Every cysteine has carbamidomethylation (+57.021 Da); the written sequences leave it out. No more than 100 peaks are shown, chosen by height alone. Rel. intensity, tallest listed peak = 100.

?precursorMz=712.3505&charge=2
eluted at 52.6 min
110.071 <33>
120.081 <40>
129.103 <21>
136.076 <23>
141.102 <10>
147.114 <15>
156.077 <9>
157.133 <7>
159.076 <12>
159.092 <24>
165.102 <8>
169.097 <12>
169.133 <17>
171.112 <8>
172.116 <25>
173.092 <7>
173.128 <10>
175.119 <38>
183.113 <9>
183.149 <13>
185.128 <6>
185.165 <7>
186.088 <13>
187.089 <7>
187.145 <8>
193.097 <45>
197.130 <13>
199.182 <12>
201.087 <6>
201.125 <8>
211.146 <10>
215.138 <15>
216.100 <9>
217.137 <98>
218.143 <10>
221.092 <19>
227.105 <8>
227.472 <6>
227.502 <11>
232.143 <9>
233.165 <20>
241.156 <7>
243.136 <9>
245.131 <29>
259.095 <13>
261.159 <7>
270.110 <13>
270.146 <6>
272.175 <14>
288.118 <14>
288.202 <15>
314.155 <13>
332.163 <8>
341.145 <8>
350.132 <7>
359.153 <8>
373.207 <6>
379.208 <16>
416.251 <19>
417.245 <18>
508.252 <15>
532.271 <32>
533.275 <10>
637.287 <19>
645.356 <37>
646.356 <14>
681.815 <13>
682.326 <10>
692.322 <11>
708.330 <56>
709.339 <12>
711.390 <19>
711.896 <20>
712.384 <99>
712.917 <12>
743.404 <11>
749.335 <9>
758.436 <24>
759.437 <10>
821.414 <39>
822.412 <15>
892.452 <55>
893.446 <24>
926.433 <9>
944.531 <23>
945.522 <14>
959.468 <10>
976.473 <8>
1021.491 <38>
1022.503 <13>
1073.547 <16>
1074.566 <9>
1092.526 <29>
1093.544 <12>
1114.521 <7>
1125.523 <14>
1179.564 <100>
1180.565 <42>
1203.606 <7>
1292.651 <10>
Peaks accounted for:
y1	175.12
y2	232.14
y3	379.21
y4	508.25
y5	637.29
y6	708.33
y7	821.41
y8	892.45
y9	1021.49
y10	1092.53
y11	1179.56
y12	1292.65
b2	245.13
b3	332.16
b3-H2O	314.16
a2	217.14
int. SAE-H2O	270.11
int. SAE	288.12
int. SAEA	359.15
imm F	120.08
a2 isotope	218.14
y6 isotope	709.34
y7 isotope	822.41
y11 isotope	1180.57
Candidates, best first:
1. MLSAEALAEEFGR [0.99]
Theoretical neutral mass: 1422.6813 Da | Backbone bonds with an ion: 12 of 12 | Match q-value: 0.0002 | Protein match: 5'-nucleotidase domain-containing protein 1 (NT5DC1, Q2TBU5) | Protein's organism: Bos taurus | Measured neutral mass: 1422.686 Da

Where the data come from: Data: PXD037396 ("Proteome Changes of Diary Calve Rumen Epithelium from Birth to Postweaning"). Sample: Bos taurus. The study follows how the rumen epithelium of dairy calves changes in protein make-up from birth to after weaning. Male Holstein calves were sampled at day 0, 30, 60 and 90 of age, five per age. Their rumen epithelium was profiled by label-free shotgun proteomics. Conditions of this sample: strain: Holstein; material: rumen epithelium. Digestion protease: trypsin. The instrument was Q Exactive HF, and the fragmentation method was HCD.